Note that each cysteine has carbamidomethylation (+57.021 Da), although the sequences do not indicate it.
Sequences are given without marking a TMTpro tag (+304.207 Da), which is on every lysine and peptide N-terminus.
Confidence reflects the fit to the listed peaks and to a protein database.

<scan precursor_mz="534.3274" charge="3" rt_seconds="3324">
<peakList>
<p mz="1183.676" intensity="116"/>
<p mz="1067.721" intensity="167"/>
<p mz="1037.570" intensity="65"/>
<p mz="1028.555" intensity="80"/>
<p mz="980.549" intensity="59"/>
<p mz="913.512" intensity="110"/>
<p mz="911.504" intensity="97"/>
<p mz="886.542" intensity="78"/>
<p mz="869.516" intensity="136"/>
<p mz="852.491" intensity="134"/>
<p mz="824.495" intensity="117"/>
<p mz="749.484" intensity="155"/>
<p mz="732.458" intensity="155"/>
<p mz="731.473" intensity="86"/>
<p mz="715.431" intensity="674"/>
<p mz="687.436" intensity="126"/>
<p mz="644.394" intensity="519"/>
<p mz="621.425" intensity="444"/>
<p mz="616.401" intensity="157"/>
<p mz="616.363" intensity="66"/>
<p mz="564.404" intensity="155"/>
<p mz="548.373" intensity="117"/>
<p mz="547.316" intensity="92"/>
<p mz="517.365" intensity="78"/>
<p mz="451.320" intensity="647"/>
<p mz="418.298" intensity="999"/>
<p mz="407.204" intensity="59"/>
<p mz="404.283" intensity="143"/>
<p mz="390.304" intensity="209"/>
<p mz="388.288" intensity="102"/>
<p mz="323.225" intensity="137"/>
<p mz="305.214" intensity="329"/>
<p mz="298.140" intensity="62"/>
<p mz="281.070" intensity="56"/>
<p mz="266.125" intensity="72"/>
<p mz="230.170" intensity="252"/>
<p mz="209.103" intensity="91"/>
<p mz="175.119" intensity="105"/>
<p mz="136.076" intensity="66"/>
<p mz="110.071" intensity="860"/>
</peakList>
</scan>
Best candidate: LPEAHQGLK, firm
Error: +0.6 ppm; Bond coverage: 7 of 8; Organism: Mus musculus; Residues whose order the peaks leave open: P2-E3
Marked peaks:
451.32 y(1)
564.40 y(2)
621.43 y(3)
749.48 y(4)
886.54 y(5)
1183.68 y(8)
418.30 b(1)
644.39 b(3)
715.43 b(4)
852.49 b(5)
980.55 b(6)
1037.57 b(7)
731.47 y(4)-H2O
732.46 y(4)-NH3
869.52 y(5)-NH3
390.30 a(1)
616.40 a(3)
687.44 a(4)
824.50 a(5)
209.10 int(AH)
266.13 int(HQ)
298.14 int(PEA)
110.07 immonium H
305.21 tag ion

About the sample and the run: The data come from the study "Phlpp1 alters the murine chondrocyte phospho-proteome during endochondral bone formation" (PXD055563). The sample was prepared from Mus musculus. Sample details: material: chondrocytes; extract: total protein (unenriched); fraction: 08. Digestion: trypsin. For these measurements the instrument was Orbitrap Fusion Lumos.